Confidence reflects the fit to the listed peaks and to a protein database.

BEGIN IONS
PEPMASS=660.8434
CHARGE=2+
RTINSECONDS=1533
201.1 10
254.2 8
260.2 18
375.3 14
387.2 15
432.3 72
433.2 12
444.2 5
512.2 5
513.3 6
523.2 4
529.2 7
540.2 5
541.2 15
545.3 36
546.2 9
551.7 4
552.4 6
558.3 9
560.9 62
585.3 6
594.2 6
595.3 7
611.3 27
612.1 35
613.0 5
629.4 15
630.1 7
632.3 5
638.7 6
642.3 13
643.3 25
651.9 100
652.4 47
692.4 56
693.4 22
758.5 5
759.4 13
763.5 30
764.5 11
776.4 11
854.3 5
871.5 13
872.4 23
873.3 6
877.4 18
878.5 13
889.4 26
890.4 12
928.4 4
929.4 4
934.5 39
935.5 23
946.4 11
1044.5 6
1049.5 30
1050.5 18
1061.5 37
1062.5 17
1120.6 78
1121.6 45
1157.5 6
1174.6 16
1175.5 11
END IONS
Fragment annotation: 260.2 (y2) | 375.3 (y3) | 432.3 (y4) | 545.3 (y5) | 692.4 (y6) | 763.5 (y7) | 877.4 (y8) | 934.5 (y9) | 1049.5 (y10) | 1120.6 (y11) | 560.9 (y11 2+) | 201.1 (b2) | 387.2 (b4) | 444.2 (b5) | 558.3 (b6) | 629.4 (b7) | 776.4 (b8) | 889.4 (b9) | 946.4 (b10) | 1061.5 (b11) | 1174.6 (b12) | 254.2 (b3-H2O) | 540.2 (b6-H2O) | 541.2 (b6-NH3) | 758.5 (b8-H2O) | 759.4 (b8-NH3) | 871.5 (b9-H2O) | 872.4 (b9-NH3) | 928.4 (b10-H2O) | 1044.5 (b11-NH3) | 1157.5 (b12-NH3) | 611.3 (b7-H2O or y12 2+) | 651.9 (prec-H2O 2+) | 433.2 (y4 13C) | 546.2 (y5 13C) | 693.4 (y6 13C) | 764.5 (y7 13C) | 873.3 (b9-NH3 13C) | 890.4 (b9 13C) | 935.5 (y9 13C) | 1050.5 (y10 13C) | 1062.5 (b11 13C) | 1121.6 (y11 13C) | 1175.5 (b12 13C)
Match: VTADGNAFIGDIK
How sure: confident, 99%
Molecular formula: C58H93N15O20
Bonds covered: 11 of 12
Species: Homo sapiens
Precursor neutral mass: 1319.672 Da

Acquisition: Sample species: Homo sapiens. The sample: material: blood serum; extract: monomeric IgA1 fraction. Peptides were produced with trypsin as the protease. These spectra were measured on LTQ Orbitrap Velos. Fragment tolerance: 0.5 m/z.